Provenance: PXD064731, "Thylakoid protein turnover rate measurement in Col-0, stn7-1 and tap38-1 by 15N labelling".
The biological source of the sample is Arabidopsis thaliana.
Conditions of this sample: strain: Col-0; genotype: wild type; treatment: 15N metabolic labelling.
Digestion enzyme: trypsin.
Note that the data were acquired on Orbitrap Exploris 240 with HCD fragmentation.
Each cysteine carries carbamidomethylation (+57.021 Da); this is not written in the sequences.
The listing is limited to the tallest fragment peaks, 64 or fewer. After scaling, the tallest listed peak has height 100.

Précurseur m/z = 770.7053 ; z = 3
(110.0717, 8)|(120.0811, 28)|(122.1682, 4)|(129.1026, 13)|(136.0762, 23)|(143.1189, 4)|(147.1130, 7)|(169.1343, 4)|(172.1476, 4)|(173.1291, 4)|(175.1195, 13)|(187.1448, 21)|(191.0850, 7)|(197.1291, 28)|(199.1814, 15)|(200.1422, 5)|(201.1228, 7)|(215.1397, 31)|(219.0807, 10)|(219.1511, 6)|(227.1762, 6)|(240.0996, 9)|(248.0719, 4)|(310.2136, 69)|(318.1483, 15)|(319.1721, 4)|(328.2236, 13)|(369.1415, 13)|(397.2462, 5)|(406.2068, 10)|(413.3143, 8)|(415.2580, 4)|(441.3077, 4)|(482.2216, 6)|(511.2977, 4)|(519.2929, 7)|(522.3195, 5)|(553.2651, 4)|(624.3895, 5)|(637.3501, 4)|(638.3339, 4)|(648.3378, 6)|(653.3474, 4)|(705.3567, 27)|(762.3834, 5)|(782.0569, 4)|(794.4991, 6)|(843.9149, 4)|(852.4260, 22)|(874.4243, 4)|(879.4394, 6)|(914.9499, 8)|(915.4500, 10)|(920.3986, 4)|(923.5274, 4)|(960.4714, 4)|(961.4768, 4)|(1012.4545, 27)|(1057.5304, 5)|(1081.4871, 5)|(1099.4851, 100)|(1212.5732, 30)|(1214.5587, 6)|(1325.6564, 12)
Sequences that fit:
1. (-17.03)-QQELAAYFTHCNLQTPHLR - 99%
Chemical formula: C102H152N30O30S
Monoisotopic mass: 2309.1011 Da
Precursor mass error: -3.1 ppm
Explained intensity: 20%
Bonds covered: 9 of 18
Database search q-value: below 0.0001
Precursor neutral mass: 2309.094 Da
Order taken from the database: Q1-Q2, F8-T9, H10-T15, P16-L18
Interpreted peaks: H immonium = 110.0717; F immonium = 120.0811; Y immonium = 136.0762; y1 = 175.1195; b2 = 240.0996; b3 = 369.1415; b4 = 482.2216; y4 = 522.3195; b5 = 553.2651; y10++ = 638.3339; y12++ = 762.3834; y13++ = 843.9149; y14++ = 879.4394; y15++ = 914.9499; y15++ iso1 = 915.4500